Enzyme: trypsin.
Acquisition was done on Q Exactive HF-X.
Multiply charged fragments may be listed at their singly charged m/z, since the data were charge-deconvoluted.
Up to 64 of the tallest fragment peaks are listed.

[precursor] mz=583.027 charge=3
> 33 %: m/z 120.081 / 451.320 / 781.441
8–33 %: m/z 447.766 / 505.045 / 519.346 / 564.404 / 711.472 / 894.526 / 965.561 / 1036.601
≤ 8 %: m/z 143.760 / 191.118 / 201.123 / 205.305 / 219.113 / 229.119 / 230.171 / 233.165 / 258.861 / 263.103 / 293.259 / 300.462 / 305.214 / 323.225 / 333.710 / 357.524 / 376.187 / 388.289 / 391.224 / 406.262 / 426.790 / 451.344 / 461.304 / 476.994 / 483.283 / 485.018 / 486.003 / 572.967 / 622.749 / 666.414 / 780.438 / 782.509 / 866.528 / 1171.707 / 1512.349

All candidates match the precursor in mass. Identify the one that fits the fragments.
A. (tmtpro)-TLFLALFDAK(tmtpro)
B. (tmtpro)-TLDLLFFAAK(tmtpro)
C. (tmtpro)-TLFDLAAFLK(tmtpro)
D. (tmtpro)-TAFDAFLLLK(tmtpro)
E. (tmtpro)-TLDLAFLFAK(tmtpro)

Option C. How many b and y ions does each candidate match? 4 for A, 3 for B, 11 for C, 3 for D and 5 for E.

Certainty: almost certain, 99%
Fragment matches:
y1	451.320
y2	564.404
y3	711.472
y4	782.509
b1	406.262
b2	519.346
b3	666.414
b4	781.441
b5	894.526
b6	965.561
b7	1036.601
a5	866.528
internal-AF-CO	191.118
internal-DL-CO	201.123
internal-AF	219.113
internal-DL	229.119
internal-FD	263.103
internal-LFD	376.187
imm(F)	120.081
whole tag	305.214